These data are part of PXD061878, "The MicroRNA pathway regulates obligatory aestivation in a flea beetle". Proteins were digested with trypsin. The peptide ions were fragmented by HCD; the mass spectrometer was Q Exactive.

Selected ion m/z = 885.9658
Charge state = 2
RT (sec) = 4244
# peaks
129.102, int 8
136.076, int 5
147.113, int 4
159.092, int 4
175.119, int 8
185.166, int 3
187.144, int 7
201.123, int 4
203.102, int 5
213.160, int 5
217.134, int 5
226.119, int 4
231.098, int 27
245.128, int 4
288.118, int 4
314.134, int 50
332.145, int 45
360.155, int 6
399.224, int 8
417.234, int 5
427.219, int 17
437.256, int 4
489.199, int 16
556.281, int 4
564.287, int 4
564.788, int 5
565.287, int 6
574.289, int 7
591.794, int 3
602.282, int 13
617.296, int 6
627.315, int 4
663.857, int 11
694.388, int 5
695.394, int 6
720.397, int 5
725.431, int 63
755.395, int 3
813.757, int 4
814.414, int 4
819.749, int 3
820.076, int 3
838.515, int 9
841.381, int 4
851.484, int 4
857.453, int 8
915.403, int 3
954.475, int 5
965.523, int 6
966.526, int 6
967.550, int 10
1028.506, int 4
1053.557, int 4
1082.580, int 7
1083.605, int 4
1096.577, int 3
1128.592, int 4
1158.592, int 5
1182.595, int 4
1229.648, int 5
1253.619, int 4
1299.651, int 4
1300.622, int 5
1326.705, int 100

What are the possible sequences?
  TETIPFDEIPGPVSLR (0.99)

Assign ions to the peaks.
y12 (1326.705), y7 (725.431), b3-H2O (314.134), b3 (332.145), b2 (231.098), b4-H2O (427.219), PFDE internal (489.199), PFDEI internal (602.282), y12(2+) (663.857), y9 (967.550), y8 (838.515), y1 (175.119), y10 (1082.580), PFD internal (360.155), y11 (1229.648), y13(2+) (720.397), a2 (203.102), PF-CO internal (217.134), PF internal (245.128), SL internal (201.123), b8-H2O (915.403)

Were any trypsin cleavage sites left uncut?
None present.

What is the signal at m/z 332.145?
That's b3 at m/z 332.145, in other words the first 3 residues (TET), charge 1+.